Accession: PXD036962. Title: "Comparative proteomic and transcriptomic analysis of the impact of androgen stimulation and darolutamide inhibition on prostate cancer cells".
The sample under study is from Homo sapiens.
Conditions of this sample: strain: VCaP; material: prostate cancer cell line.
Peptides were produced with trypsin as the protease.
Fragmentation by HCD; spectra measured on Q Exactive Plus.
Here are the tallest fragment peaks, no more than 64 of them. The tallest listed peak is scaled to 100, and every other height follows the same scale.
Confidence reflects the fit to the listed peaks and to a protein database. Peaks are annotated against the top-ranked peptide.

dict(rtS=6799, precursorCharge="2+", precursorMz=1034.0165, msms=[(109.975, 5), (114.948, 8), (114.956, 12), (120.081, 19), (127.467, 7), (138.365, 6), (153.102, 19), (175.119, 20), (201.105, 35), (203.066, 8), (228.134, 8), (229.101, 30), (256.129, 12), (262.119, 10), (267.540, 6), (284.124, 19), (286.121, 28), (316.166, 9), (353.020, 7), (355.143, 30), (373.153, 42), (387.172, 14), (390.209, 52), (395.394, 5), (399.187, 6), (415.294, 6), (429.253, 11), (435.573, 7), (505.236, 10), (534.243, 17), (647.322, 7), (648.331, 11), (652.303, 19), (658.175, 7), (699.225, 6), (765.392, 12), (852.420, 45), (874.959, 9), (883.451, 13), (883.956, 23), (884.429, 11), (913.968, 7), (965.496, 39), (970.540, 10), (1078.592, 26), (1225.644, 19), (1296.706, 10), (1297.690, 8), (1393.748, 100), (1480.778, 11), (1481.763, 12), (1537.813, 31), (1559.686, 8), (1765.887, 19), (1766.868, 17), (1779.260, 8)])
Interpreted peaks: y1 175.119, y4 390.209, y5 505.236, y6 652.303, y7 765.392, y8 852.420, y9 965.496, y10 1078.592, y11 1225.644, y12 1296.706, y13 1393.748, y14 1480.778, y15 1537.813, y17 1765.887, y17++ 883.451, b2 203.066, b4 399.187, y3-NH3 316.166, b3-H2O 284.124, internal-PM-CO 201.105, internal-PM 229.101, internal-SPA 256.129, internal-PMG 286.121, internal-PMGS 373.153, internal-PAFL 429.253, F immonium 120.081, y17++ M+1 883.956
Sequence: DSVPMGSPAFLLSLFDGGTR (prob. 99%)
Formula: C92H143N23O29S
Monoisotopic mass: 2066.0143 Da
Intensity explained: 70%
Backbone bonds with an ion: 16 of 19
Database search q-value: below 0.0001
Organism: Homo sapiens
Observed mass: 2066.018 Da
Order not shown by the fragments: D1-S2, G17-T19